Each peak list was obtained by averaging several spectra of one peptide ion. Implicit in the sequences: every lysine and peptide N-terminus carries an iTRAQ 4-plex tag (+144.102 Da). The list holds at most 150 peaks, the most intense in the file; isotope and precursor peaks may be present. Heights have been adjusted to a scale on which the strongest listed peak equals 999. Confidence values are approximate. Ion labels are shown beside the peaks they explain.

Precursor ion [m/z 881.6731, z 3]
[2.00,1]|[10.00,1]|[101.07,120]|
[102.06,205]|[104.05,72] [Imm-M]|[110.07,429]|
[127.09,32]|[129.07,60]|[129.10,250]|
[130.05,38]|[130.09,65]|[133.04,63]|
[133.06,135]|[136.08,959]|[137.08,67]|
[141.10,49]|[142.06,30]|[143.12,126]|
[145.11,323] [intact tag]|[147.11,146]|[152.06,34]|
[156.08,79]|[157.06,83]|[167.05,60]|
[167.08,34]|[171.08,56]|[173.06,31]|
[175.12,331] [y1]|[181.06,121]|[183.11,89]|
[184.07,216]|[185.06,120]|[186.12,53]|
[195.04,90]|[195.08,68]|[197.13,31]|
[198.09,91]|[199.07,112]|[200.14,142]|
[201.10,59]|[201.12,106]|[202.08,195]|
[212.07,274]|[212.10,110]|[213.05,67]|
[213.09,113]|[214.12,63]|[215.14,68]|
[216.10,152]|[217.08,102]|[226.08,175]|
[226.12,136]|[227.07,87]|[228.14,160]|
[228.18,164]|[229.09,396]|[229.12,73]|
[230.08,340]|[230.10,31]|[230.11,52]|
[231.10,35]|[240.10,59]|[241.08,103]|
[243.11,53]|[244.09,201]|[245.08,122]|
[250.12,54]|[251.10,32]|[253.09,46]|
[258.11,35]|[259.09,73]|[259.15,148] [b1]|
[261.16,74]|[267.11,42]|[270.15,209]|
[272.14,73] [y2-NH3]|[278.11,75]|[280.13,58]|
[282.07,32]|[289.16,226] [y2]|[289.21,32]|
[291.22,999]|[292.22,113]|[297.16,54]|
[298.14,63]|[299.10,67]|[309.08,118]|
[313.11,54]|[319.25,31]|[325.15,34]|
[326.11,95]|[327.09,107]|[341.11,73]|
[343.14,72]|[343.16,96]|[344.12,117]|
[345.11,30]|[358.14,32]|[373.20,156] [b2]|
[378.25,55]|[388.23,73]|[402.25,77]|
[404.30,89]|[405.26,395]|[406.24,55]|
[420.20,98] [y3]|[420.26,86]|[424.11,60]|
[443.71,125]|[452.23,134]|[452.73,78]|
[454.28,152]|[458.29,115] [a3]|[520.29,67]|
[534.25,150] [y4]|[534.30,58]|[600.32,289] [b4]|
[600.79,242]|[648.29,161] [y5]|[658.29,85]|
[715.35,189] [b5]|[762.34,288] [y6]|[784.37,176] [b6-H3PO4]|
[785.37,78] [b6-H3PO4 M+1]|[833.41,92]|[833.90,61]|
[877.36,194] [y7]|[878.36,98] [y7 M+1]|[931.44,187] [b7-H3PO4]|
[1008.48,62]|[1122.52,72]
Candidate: NNLNDS[Phospho]FDS[Phospho]LNNNDNNNMNR
ID confidence: high, 99%
Chemical formula: C94[13C]3H153N34[15N]O46P2S
Calculated mass: 2641.9976 Da
Explained intensity: 21%
Backbone bonds with an ion: 11 of 19
Residues whose order the peaks leave open: L3-N4, S6-N13

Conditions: Organism of origin: Plasmodium falciparum. Fragmentation was done with HCD.